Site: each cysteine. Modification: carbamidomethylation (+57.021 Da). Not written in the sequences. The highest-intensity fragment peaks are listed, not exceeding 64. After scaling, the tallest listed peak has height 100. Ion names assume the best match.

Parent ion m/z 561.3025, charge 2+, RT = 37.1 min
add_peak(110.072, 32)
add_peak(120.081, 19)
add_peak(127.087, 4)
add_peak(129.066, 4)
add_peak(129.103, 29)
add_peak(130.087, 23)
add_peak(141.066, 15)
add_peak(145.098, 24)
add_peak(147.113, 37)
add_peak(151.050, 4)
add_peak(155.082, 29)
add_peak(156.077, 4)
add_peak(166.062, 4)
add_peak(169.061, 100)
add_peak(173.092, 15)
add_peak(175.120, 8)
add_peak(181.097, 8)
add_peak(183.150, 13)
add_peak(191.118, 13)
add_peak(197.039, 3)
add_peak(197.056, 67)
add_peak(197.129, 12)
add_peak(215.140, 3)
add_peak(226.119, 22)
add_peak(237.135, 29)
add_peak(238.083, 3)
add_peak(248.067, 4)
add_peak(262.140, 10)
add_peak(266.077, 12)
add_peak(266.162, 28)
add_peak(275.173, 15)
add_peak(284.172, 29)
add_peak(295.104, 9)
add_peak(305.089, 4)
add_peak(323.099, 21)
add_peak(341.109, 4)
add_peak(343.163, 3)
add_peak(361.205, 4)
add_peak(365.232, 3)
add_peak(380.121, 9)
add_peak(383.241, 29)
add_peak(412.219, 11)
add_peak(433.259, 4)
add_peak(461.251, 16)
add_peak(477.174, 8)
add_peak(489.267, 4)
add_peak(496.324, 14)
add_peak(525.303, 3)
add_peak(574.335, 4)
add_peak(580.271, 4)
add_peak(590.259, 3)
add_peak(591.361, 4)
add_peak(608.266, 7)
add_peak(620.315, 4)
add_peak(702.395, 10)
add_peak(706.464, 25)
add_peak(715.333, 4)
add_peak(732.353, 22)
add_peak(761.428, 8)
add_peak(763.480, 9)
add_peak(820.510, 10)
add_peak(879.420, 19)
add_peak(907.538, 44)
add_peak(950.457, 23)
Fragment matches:
ion	m/z
imm(H)	110.07
y1-H2O	129.10
y1-NH3	130.09
y1	147.11
b2-H2O	197.06
y2-H2O	266.16
y2	284.17
b4-H2O	341.11
y3-H2O	365.23
y3	383.24
y4	496.32
b7-H2O	608.27
y6	706.46
y7	763.48
y8	820.51
y9	907.54
Interpretation: (ac)-GDSGGPLIVHK (prob. 0.99)
Chemical formula: C49H80N14O16; Precursor error: +2.5 ppm; Share of listed intensity explained: 40%; Cleavages seen: 8 of 10; Protein's organism: Homo sapiens; Observed mass: 1120.590 Da; Stretches of unproven order: G1-D2, P6-L7

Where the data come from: This one is from Homo sapiens. The digestion used trypsin. MS/MS fragmentation: HCD.